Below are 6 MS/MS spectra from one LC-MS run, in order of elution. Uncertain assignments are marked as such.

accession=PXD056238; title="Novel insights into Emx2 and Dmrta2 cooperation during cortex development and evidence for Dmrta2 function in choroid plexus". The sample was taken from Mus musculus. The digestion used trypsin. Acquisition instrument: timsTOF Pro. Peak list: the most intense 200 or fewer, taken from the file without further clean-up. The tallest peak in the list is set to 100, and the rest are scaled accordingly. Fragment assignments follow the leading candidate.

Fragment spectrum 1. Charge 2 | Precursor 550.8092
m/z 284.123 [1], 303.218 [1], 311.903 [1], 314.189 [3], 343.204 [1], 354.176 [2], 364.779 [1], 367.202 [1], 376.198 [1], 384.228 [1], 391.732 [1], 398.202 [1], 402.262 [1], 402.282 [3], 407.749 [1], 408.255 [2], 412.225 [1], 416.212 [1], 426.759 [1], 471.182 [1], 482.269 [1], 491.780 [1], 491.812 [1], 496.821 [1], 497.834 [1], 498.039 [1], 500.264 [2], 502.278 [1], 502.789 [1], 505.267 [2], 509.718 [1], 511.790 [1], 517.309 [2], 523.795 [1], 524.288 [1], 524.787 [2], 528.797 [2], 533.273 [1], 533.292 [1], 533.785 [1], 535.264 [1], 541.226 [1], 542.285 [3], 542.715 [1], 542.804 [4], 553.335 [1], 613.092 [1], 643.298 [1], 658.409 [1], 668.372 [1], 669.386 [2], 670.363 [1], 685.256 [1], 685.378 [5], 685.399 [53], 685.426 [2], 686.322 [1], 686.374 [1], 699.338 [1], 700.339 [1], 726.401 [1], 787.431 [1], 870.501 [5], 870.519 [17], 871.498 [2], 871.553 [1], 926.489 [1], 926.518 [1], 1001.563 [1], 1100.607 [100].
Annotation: 303.218 is y2, 402.282 is y3, 517.309 is y4, 685.399 is y6, 343.204 is y6^2, 870.519 is y8, 416.212 is b4, 699.338 is b7, 926.489 is b9, 668.372 is y6-NH3, 426.759 is y8-H2O^2, 398.202 is b4-H2O, 1100.607 is parent, 284.123 is internal PAD, 700.339 is b7 M+1
Match: TEGKPADVKR [firm]
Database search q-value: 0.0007
From protein: Microtubule-associated protein 4 (Map4, P27546)

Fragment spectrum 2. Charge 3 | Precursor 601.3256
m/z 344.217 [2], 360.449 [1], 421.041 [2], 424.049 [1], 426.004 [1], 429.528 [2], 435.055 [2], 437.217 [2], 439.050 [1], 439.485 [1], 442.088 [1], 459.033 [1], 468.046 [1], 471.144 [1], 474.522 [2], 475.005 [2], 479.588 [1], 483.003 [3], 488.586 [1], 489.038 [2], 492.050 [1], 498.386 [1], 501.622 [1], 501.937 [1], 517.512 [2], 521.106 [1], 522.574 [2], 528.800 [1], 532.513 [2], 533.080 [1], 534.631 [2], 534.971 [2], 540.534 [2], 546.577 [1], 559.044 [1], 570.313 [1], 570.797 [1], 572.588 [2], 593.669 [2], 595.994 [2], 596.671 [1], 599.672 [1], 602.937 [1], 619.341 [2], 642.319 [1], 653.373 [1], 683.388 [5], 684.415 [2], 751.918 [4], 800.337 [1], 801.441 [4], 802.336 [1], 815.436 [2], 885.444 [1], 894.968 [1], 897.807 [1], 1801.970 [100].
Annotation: 885.444 is y7, 619.341 is y10^2, 683.388 is y11^2, 751.918 is y12^2, 437.217 is b4, 642.319 is y5-NH3, 1801.970 is parent
Match: AEVHKVPRPENEQLR [good]
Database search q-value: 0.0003
From protein: Protein LSM14 homolog A (Lsm14a, Q8K2F8)

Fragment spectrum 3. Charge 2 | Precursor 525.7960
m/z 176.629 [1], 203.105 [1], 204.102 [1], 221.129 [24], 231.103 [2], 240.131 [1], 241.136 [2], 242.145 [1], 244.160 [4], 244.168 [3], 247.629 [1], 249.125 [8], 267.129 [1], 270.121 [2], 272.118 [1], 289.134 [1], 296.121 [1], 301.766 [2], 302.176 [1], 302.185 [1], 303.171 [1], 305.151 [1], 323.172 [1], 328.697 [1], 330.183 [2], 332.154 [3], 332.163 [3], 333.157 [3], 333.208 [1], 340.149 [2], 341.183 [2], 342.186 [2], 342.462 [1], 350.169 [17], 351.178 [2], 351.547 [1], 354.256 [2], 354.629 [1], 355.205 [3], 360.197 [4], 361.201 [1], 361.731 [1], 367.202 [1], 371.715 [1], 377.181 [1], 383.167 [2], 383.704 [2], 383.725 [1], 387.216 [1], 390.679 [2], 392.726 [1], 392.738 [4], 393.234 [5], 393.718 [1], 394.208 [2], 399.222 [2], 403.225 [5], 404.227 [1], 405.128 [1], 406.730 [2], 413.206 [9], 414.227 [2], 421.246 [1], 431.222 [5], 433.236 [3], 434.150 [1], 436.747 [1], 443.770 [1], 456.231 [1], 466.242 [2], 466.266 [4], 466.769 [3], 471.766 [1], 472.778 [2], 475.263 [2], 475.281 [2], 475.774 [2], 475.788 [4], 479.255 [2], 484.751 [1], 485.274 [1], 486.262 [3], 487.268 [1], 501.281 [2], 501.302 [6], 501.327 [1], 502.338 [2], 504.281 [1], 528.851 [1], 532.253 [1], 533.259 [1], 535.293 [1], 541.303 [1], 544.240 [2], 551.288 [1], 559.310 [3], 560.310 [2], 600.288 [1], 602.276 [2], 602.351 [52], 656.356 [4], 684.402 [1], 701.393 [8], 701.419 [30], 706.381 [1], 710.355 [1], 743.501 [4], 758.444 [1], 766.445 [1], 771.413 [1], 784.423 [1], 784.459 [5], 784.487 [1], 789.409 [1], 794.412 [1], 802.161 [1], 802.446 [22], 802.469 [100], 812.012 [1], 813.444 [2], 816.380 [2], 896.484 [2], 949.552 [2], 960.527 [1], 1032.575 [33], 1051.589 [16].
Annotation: 244.168 is y2, 701.419 is y6, 802.469 is y7, 949.552 is y8, 475.281 is y8^2, 249.125 is b2, 350.169 is b3, 706.381 is b6, 684.402 is y6-NH3, 784.459 is y7-H2O, 392.738 is y7-H2O^2, 393.234 is y7-NH3^2, 466.266 is y8-H2O^2, 332.163 is b3-H2O, 221.129 is a2, 466.769 is y8-H2O^2 M+1
Match: TFTTVRTPK [fair]

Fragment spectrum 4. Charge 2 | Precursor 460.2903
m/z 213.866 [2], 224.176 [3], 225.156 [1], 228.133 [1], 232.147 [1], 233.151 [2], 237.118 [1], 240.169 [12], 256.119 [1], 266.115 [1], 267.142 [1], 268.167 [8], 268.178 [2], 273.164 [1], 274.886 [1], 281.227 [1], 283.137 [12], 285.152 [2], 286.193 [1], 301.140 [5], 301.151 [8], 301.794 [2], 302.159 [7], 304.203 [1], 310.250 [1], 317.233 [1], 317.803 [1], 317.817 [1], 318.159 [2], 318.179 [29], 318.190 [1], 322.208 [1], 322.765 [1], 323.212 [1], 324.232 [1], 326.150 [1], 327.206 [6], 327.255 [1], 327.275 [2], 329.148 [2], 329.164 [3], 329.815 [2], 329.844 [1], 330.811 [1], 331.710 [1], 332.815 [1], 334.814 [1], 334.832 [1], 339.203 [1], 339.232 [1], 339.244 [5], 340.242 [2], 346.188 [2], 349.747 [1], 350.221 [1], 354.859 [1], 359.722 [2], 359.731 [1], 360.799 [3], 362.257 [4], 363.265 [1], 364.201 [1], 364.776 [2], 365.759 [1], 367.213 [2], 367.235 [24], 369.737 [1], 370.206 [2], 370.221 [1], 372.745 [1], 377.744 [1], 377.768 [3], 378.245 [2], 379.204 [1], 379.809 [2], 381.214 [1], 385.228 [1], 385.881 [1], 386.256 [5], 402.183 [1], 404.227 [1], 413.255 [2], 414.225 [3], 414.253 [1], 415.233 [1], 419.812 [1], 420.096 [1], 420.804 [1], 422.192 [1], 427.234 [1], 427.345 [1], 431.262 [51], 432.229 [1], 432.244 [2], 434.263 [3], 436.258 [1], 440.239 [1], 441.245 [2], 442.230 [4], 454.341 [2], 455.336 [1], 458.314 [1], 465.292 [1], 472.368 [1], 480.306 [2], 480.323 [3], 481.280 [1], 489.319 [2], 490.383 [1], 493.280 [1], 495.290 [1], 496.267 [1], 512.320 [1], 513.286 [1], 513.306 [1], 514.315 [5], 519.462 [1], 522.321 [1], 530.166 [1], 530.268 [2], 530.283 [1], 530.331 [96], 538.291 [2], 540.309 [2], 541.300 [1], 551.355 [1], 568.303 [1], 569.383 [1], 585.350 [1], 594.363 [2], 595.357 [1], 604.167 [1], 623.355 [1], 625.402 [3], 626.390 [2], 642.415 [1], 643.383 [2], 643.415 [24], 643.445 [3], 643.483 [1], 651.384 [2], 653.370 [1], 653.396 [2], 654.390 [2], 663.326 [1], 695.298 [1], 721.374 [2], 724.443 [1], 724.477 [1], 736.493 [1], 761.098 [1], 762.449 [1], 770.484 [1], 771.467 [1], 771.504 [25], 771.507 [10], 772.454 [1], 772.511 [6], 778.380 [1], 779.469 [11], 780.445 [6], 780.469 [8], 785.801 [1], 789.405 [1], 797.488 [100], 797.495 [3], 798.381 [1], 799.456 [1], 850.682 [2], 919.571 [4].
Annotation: no assignments
Match: unidentified

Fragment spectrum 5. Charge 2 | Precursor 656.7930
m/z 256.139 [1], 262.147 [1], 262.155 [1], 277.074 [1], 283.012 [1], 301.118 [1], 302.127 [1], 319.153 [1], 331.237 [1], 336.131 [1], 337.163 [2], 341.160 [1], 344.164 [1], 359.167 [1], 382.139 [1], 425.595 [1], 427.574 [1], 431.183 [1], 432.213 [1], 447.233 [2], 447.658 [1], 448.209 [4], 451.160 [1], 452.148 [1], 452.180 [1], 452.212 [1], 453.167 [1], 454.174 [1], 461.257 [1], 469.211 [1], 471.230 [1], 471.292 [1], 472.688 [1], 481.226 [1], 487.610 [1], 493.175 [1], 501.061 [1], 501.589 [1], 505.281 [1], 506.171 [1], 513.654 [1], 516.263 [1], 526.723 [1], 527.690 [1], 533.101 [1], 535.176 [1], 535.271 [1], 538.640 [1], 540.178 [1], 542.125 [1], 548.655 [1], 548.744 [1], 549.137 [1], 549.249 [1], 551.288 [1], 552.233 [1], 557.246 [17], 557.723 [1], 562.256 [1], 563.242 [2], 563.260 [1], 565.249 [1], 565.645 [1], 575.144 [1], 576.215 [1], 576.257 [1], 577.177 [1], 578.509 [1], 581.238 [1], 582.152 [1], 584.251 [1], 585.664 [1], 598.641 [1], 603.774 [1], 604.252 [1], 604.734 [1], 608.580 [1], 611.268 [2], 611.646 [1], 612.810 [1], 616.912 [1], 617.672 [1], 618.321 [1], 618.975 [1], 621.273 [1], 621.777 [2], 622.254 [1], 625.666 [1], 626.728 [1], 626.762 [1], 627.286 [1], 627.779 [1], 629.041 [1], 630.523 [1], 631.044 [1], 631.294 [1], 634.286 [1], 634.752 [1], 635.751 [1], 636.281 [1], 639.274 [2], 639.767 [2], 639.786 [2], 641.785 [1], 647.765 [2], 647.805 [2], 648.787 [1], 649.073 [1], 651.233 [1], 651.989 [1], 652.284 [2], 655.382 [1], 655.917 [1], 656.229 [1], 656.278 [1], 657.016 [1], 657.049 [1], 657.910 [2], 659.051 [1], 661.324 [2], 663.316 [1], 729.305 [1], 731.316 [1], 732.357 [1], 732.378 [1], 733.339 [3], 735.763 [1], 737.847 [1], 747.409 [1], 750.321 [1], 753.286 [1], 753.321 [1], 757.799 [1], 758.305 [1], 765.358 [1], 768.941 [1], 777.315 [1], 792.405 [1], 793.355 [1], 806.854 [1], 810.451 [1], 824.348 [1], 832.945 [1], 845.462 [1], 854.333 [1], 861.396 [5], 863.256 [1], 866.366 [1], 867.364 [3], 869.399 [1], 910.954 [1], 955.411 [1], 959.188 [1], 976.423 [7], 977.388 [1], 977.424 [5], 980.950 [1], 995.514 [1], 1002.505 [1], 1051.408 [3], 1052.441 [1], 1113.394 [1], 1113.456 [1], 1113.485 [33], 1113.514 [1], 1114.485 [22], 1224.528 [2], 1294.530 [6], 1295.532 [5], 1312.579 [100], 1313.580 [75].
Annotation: 976.423 is y8, 1113.485 is y9, 557.246 is y9^2, 621.273 is y10^2, 337.163 is b3, 1224.528 is y10-NH3, 319.153 is b3-H2O, 562.256 is b5-NH3, 1312.579 is parent, 563.260 is b5-NH3 M+1, 977.424 is y8 M+1, 1114.485 is y9 M+1, 1313.580 is parent M+1
Match: AQHELDDAEER [tentative]

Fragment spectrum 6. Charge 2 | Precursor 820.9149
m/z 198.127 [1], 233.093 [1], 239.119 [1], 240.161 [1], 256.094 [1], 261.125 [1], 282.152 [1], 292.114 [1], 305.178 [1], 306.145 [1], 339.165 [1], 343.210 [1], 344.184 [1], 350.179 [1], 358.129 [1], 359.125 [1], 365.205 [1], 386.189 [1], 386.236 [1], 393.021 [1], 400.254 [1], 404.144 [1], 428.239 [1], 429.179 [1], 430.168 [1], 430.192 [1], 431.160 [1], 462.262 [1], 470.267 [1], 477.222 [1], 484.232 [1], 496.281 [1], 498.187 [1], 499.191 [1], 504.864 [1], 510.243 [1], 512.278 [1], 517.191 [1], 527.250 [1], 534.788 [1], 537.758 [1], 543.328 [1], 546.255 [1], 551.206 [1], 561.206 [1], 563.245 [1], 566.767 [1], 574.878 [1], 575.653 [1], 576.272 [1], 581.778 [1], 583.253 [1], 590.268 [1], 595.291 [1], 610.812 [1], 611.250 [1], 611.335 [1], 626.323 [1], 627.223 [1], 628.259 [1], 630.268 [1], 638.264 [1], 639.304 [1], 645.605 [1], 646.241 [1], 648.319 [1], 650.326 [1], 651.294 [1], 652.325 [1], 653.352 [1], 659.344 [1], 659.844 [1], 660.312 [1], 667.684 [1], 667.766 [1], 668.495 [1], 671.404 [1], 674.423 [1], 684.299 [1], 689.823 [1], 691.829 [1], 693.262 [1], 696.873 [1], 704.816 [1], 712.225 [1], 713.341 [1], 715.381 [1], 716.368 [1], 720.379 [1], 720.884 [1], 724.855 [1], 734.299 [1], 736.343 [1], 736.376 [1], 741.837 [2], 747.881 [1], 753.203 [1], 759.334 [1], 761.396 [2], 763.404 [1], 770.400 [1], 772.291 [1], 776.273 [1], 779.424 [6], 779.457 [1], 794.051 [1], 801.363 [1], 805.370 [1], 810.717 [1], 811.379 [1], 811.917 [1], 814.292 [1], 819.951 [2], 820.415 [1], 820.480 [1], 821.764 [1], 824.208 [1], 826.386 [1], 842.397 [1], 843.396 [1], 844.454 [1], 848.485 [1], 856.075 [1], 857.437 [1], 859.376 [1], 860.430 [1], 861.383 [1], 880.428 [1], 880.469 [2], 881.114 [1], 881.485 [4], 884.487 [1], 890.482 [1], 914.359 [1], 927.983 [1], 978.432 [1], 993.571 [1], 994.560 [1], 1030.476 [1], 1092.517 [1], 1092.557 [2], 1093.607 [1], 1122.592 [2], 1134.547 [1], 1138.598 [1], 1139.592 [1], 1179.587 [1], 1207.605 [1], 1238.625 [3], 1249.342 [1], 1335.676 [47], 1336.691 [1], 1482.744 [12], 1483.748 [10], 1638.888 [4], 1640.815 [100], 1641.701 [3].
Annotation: 648.319 is y6, 761.396 is y7, 1238.625 is y11, 1335.676 is y12, 1482.744 is y13, 306.145 is b3, 610.812 is y11-H2O^2, 581.778 is b11-NH3^2, 1640.815 is parent, 1336.691 is y12 M+1, 1483.748 is y13 M+1
Match: SAFPFSDKLGELSDK [good]
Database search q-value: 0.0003
From protein: Clathrin interactor 1 (Clint1, Q99KN9)